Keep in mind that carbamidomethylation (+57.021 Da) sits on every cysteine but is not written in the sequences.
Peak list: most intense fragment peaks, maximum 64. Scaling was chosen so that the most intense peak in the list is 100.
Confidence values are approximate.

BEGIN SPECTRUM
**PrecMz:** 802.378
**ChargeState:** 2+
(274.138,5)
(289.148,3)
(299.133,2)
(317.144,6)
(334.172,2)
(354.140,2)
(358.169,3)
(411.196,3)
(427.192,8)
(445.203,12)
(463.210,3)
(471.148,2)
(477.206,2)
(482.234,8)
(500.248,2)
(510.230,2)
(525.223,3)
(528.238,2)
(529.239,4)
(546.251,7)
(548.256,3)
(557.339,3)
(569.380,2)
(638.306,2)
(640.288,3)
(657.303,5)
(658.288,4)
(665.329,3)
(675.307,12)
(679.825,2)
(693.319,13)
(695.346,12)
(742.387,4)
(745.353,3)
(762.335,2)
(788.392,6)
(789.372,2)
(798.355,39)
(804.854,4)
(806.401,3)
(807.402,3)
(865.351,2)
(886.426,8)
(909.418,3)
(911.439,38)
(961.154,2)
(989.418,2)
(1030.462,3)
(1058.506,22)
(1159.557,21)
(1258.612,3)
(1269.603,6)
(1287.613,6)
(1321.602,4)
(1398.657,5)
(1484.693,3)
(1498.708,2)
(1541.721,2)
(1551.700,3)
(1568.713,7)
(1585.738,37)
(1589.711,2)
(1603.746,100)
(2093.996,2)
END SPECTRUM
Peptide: VAYIPDETAAQQNPS, 0.70
Ions assigned: {"1603.746": "parent", "1159.557": "b11", "445.203": "y4", "427.192": "y4-H2O", "1269.603": "b12-H2O", "1287.613": "b12", "317.144": "y3", "299.133": "y3-H2O", "1498.708": "b14", "334.172": "b3"}

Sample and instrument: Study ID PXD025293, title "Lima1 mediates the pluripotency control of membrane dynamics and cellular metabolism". The origin of the sample is Mus musculus. Experimental condition: treatment: proximity-dependent biotinylation of Lima1 interactors; extract: anti-biotin antibody enrichment of biotinylated peptides. Proteins were proteolysed with trypsin. Measured on timsTOF Pro. These are deconvoluted peaks, so an ion of higher charge, the precursor included, can appear at its 1+ m/z.